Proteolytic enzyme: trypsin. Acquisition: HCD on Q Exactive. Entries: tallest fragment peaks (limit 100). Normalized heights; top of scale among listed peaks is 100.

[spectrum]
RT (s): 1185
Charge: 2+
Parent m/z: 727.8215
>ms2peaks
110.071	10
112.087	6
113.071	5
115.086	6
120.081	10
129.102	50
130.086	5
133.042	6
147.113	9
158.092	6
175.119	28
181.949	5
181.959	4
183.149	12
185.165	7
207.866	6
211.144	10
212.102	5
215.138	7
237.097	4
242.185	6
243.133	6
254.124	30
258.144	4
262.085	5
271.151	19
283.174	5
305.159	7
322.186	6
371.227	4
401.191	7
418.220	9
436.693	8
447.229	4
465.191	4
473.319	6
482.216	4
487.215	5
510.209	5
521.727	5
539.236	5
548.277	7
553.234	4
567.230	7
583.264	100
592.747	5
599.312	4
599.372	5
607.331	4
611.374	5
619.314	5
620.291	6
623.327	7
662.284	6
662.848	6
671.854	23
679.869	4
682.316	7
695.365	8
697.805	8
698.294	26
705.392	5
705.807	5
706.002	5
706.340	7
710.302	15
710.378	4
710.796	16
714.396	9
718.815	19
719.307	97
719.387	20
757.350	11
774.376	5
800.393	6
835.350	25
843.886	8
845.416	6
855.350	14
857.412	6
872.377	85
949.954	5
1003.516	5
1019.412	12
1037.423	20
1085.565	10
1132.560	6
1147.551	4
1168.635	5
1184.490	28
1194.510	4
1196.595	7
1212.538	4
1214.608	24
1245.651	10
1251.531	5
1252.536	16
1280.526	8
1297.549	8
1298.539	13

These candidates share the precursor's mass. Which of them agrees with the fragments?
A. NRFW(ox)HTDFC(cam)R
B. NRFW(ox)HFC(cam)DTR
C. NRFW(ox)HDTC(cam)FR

C

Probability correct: 90%
Peak annotations: 110.071 -> immonium H; 112.087 -> immonium R-NH3; 120.081 -> immonium F; 133.042 -> immonium C(cam); 158.092 -> y1-NH3; 175.119 -> y1; 254.124 -> b2-NH3; 262.085 -> internal-TC(cam); 271.151 -> b2; 305.159 -> y2-NH3; 322.186 -> y2; 401.191 -> b3-NH3; 418.220 -> b3; 436.693 -> b6++; 465.191 -> y3-NH3; 482.216 -> y3; 487.215 -> b7++; 510.209 -> y7-H2O++; 567.230 -> b8++; 583.264 -> y4; 592.747 -> y8++; 620.291 -> b4; 662.284 -> y9-NH3++; 698.294 -> y5; 718.815 -> precursor-H2O++; 719.307 -> precursor-NH3++; 757.350 -> b5; 835.350 -> y6; 855.350 -> b6-NH3; 872.377 -> b6; 1019.412 -> y7-H2O; 1037.423 -> y7; 1184.490 -> y8; 1252.536 -> a9; 1280.526 -> b9